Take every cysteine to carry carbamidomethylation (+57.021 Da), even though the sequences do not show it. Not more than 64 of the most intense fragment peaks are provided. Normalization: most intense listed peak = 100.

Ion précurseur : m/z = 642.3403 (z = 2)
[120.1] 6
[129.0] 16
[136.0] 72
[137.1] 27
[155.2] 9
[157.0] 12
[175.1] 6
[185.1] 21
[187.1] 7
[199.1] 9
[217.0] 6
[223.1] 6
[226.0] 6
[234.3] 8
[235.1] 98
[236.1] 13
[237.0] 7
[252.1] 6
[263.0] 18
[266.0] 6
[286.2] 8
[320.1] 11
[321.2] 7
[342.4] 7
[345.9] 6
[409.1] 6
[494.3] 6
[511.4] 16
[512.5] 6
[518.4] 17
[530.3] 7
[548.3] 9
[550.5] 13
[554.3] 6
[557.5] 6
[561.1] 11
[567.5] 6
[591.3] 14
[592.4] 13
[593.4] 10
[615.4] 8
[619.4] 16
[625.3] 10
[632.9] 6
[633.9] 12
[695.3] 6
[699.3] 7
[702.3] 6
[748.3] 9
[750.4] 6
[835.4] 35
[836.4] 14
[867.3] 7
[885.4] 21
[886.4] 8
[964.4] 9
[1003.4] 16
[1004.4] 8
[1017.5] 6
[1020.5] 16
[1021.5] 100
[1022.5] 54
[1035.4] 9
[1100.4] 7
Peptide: YVGESEANIR[Label:13C(6)15N(4)]K[Label:13C(6)15N(2)]
How sure: near certain
Other candidates: -
Chemical formula: C42[13C]12H88N10[15N]6O19
Mass error: +1.9 ppm
Protein: Vesicle-fusing ATPase (NSF, P46459)
Taxon: Homo sapiens
Peak annotations: y1 = 155.2 | a2 = 235.1 | b2 = 263.0 | b3 = 320.1 | y2 = 321.2 | y9 2+ = 511.4 | y4-H2O = 530.3 | y4 = 548.3 | y10 2+ = 561.1 | y5 = 619.4 | y6 = 748.3 | y7 = 835.4 | y7 isotope = 836.4 | y8 = 964.4 | y9 = 1021.5 | y9 isotope = 1022.5

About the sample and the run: This sample is of Homo sapiens origin. The experiment used Orbitrap Fusion as its mass spectrometer. MS2 resolution: low (0.5 m/z tolerance).